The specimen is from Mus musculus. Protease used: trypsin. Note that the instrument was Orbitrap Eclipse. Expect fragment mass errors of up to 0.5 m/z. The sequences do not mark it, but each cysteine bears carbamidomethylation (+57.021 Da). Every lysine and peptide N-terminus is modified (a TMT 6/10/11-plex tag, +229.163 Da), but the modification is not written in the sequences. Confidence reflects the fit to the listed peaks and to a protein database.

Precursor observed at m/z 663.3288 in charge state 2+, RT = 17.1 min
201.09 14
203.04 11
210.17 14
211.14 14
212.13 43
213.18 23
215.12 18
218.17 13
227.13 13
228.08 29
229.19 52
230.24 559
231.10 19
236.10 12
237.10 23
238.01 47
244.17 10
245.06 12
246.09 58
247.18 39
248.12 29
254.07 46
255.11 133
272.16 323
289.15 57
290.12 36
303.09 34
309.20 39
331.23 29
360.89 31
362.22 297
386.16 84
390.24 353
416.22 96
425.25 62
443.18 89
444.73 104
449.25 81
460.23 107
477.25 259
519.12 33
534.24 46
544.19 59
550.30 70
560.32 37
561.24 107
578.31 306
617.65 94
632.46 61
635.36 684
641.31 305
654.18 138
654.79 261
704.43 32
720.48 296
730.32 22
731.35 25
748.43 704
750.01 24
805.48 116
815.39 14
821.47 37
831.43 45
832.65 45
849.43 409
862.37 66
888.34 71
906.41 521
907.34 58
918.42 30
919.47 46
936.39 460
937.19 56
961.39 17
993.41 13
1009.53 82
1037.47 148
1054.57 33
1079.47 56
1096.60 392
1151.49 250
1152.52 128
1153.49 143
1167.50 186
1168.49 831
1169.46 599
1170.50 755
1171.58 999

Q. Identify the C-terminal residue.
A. R, arginine.

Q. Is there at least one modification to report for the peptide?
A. No modification to report.

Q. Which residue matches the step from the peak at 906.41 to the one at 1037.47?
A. Difference 131.06, in line with methionine (M) (residue mass 131.04).

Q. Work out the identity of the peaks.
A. 289.15 y2 +NR | 748.43 y7 | 849.43 y8 +T | 425.25 y8++ | 936.39 y9 +S | 390.24 b1 +C | 635.36 b4 +STG | 906.41 b7 +ITG | 1037.47 b8 +M | 1151.49 b9 +N | 272.16 y2-NH3 | 416.22 y8-H2O++ | 918.42 y9-H2O | 919.47 y9-NH3 | 362.22 a1 | 449.25 a2 | 550.30 a3 | 821.47 a6 | 1009.53 a8 | 460.23 y4-NH3 or b2-NH3 | 477.25 y4 or b2 | 561.24 y5-NH3 or b3-NH3 | 578.31 y5 or b3 | 654.18 parent-H2O++ | 907.34 b7 isotope | 1152.52 b9 isotope

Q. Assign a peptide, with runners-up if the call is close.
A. CSTGITGMNR
Certainty: 99%

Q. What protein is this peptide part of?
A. Chloride channel accessory 4B (Clca4b, Q3UW98), residues 189 to 198.

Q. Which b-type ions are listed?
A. b1, b4, b7, b8 and b9.

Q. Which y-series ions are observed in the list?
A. y2, y7, y8 and y9.

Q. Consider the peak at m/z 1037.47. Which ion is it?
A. The ion at m/z 1037.47 is b8, corresponding to the first 8 residues (CSTGITGM), charge 1+.